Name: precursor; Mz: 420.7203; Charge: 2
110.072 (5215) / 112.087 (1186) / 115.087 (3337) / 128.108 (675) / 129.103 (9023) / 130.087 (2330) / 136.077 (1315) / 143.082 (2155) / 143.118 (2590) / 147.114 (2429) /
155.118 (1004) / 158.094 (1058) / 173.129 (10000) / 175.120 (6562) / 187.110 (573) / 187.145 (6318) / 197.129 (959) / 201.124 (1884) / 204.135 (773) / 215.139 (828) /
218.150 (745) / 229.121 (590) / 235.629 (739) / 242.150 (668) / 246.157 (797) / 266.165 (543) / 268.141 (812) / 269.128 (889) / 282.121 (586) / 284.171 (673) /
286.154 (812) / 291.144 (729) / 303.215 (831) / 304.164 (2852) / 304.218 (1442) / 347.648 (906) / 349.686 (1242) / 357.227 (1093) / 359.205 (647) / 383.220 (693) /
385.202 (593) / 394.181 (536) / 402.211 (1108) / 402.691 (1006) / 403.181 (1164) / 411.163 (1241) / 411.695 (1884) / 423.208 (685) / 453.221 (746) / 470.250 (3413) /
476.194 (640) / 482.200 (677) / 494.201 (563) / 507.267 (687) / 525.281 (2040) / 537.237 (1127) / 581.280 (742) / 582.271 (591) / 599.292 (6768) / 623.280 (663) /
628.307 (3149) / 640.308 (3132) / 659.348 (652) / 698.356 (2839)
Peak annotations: 175.120 -> y1+ | 246.157 -> y2+ | 383.220 -> y3+ | 470.250 -> y4+ | 235.629 -> y4++ | 599.292 -> y5+ | 698.356 -> y6+ | 349.686 -> y6++ | 385.202 -> y7++ | 143.082 -> b2+ | 242.150 -> b3+ | 158.094 -> y1-NH3+ | 453.221 -> y4-NH3+ | 581.280 -> y5-H2O+ | 582.271 -> y5-NH3+ | 291.144 -> y5-H2O++ | 115.087 -> a2+ | 110.072 -> imm(H) | 112.087 -> imm(R-NH3)
First choice: AAVESHAR (0.99)
PTMs: none | Chemical formula: C34H57N13O12 | Explained intensity: 35% | Bond coverage: 7 of 7

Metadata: Digestion enzyme: trypsin. How were the ions fragmented? By HCD.